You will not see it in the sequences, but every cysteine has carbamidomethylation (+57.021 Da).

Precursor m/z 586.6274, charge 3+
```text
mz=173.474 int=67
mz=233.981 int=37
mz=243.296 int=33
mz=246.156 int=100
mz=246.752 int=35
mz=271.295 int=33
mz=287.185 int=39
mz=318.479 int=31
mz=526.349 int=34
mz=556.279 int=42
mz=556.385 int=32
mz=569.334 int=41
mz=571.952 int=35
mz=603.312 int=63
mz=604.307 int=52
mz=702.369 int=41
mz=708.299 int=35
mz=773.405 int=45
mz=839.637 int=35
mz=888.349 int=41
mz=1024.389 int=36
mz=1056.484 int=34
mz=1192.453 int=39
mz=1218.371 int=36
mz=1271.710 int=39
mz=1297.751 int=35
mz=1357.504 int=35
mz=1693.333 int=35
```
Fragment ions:
m/z 246.156: y2
m/z 702.369: y6
m/z 773.405: y7
m/z 1056.484: b10
Matches:
1) TPEEGKQSQAVIEDAR - 0.90
Molecular formula: C72H120N22O29
Precursor error: +0.7 ppm
Intensity explained: 19%
Bonds covered: 3 of 15
Protein match: Ras GTPase-activating-like protein IQGAP2 (Iqgap2, Q3UQ44)
Taxon: Mus musculus
Measured neutral mass: 1756.860 Da
Order not shown by the fragments: T1-Q9, V11-D14, A15-R16

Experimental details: The sample material stems from Mus musculus. Sample details: strain: CD-1 IGS. The digestion used trypsin. Mass spectrometer used: Orbitrap Fusion.